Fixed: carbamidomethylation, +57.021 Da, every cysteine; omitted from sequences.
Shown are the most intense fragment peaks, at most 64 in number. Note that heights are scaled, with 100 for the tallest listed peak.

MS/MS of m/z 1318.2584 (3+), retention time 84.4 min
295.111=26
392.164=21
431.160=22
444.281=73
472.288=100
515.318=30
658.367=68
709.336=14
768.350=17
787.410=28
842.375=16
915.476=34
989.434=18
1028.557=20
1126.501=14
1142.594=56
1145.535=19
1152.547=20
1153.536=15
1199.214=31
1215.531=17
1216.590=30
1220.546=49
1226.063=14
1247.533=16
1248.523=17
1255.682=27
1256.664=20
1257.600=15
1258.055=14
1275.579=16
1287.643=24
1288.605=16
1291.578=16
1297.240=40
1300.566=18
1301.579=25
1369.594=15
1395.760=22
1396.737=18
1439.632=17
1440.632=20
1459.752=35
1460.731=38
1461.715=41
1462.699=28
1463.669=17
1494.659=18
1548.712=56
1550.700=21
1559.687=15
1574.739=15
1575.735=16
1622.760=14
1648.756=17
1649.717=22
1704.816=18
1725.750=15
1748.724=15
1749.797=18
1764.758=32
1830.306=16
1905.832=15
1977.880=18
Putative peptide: MYPLGFKEWGDDM[Oxidation]KFDASDEDGM[Oxidation]INLQEWPTVR, 90%
Molecular formula: C175H254N42O57S3
Error: +2.6 ppm
Protein's organism: Ectocarpus siliculosus
Peaks accounted for:
295.111=26 (b2)
392.164=21 (b3)
431.160=22 (none)
444.281=73 (none)
472.288=100 (y4)
515.318=30 (none)
658.367=68 (y5)
709.336=14 (b6)
768.350=17 (none)
787.410=28 (y6)
842.375=16 (none)
915.476=34 (y7)
989.434=18 (none)
1028.557=20 (y8)
1126.501=14 (none)
1142.594=56 (y9)
1145.535=19 (none)
1152.547=20 (b9)
1153.536=15 (none)
1199.214=31 (none)
1215.531=17 (none)
1216.590=30 (none)
1220.546=49 (none)
1226.063=14 (none)
1247.533=16 (b21 2+)
1248.523=17 (none)
1255.682=27 (y10)
1256.664=20 (none)
1257.600=15 (none)
1258.055=14 (none)
1275.579=16 (none)
1287.643=24 (none)
1288.605=16 (none)
1291.578=16 (none)
1297.240=40 (none)
1300.566=18 (none)
1301.579=25 (none)
1369.594=15 (none)
1395.760=22 (none)
1396.737=18 (none)
1439.632=17 (b12)
1440.632=20 (b12 M+1)
1459.752=35 (y12)
1460.731=38 (none)
1461.715=41 (none)
1462.699=28 (none)
1463.669=17 (none)
1494.659=18 (none)
1548.712=56 (none)
1550.700=21 (none)
1559.687=15 (none)
1574.739=15 (none)
1575.735=16 (none)
1622.760=14 (none)
1648.756=17 (none)
1649.717=22 (none)
1704.816=18 (none)
1725.750=15 (none)
1748.724=15 (none)
1749.797=18 (none)
1764.758=32 (none)
1830.306=16 (none)
1905.832=15 (none)
1977.880=18 (none)

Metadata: Sample source (organism): Ectocarpus siliculosus. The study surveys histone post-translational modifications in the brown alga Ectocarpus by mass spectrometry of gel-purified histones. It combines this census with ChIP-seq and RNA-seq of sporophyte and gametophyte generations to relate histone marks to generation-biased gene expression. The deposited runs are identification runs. Experimental condition: strain: Ec32; material: histones from isolated nuclei; extract: acid-extracted histones, SDS-PAGE gel band, protease digest. Protein cleavage by trypsin. Fragmentation: HCD; instrument: Q Exactive HF-X.